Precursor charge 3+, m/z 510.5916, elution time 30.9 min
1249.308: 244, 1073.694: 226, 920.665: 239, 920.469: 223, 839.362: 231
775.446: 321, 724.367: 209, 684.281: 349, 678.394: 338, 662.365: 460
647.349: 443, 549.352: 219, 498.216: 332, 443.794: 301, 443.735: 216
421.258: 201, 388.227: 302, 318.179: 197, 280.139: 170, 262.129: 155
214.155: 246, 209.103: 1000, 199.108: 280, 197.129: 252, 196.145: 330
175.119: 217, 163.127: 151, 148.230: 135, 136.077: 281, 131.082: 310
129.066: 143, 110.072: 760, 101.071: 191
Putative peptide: HAAMSADAPEFVRK
Confidence in the match: high
Lower-ranked matches: -
Calculated mass: 1528.7456 Da
Intensity explained: 41%
Backbone bonds with an ion: 7 of 13
Precursor neutral mass: 1528.753 Da
Order taken from the database: H1-A2, M4-S5, A6-D7, F11-K14
Annotated peaks: {"549.352": "y4", "678.394": "y5", "775.446": "y6", "388.227": "y6^2+", "209.103": "b2", "280.139": "b3", "498.216": "b5", "684.281": "b7", "262.129": "b3-H2O", "110.072": "H immonium"}

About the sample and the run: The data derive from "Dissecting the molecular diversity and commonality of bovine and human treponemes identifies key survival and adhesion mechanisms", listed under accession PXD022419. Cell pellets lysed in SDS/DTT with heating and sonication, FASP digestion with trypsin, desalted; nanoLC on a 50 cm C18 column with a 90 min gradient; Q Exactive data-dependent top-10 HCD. Recorded for this sample: material: cell pellet. Enzymatic digestion was performed using trypsin. These spectra were measured on Q Exactive.